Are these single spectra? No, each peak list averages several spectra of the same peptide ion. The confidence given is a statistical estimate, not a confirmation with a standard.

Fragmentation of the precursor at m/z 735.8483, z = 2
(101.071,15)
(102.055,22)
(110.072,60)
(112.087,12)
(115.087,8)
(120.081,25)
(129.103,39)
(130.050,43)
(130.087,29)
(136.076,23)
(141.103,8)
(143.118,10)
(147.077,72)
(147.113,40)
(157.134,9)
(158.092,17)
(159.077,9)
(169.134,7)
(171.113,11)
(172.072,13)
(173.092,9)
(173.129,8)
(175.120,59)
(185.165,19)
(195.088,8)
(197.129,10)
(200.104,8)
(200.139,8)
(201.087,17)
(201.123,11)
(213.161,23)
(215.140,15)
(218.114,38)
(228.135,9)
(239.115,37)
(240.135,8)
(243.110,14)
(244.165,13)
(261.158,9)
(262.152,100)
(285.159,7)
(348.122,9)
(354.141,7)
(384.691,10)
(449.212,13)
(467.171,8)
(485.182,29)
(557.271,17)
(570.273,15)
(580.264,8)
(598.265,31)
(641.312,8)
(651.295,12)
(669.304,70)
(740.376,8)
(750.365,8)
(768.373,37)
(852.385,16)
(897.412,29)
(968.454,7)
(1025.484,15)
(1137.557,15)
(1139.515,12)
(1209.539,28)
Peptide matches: {"HTMDIAVEAGN[Deamidated]LAQ": 0.99}
PTMs: deamidation on N11
Theoretical neutral mass: 1469.6820 Da
Cleavages seen: 10 of 13
From protein: Transcription termination/antitermination protein NusA (nusA, P0AFF6)
Species: Escherichia coli
Order not fixed by the main ion series: H1-T2, M3-D4, N11-L12
What each peak is: 101.071 is immonium Q, 102.055 is immonium E, 110.072 is immonium H, 130.050 is y1-NH3, 143.118 is internal AV-CO, 147.077 is y1, 171.113 is internal AV, 200.104 is y2-H2O, 201.087 is y2-NH3, 218.114 is y2, 239.115 is b2, 348.122 is internal TMD, 384.691 is b7++, 449.212 is b8++, 467.171 is b4-H2O, 485.182 is b4, 570.273 is a5, 598.265 is b5, 641.312 is a6, 651.295 is b6-H2O, 669.304 is b6, 740.376 is a7, 750.365 is b7-H2O, 768.373 is b7, 897.412 is b8, 968.454 is b9, 1025.484 is b10

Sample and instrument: Sample organism: Escherichia coli. Precursor fragmentation: HCD.